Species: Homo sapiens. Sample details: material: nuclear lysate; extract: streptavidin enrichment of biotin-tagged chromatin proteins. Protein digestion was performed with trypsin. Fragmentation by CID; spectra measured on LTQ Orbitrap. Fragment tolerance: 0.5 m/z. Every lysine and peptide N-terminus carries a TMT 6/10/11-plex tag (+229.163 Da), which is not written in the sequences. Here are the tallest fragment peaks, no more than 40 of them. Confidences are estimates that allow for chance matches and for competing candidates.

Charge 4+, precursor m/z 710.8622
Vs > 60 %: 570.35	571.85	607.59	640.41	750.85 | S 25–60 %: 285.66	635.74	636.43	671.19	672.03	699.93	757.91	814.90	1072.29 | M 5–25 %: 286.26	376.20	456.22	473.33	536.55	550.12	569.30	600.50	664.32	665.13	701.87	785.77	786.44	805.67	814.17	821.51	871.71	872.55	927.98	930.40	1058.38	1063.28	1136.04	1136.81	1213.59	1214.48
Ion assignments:
m/z 376.20: y1
m/z 473.33: y2
m/z 570.35: y3
m/z 285.66: y3++
m/z 600.50: y9++
m/z 664.32: y11++
m/z 750.85: y13++
m/z 814.90: y15++
m/z 1213.59: b10
m/z 671.19: b12++
m/z 699.93: b13++
m/z 821.51: b16++
m/z 871.71: b17++
m/z 1072.29: b21++
m/z 1136.04: b22++
m/z 456.22: y2-NH3
m/z 635.74: y10++ or b11++
m/z 785.77: y14++ or b15++
m/z 1214.48: b10 M+1
Peptide call: AAAEELQEAAGAGDGATEN[Deamidated]GVQPPK
Match probability: 0.55
Lower-ranked matches: AAAEELQ[Deamidated]EAAGAGDGATENGVQPPK (0.05)
The site of the modification is ambiguous.
Neutral mass: 2839.420 Da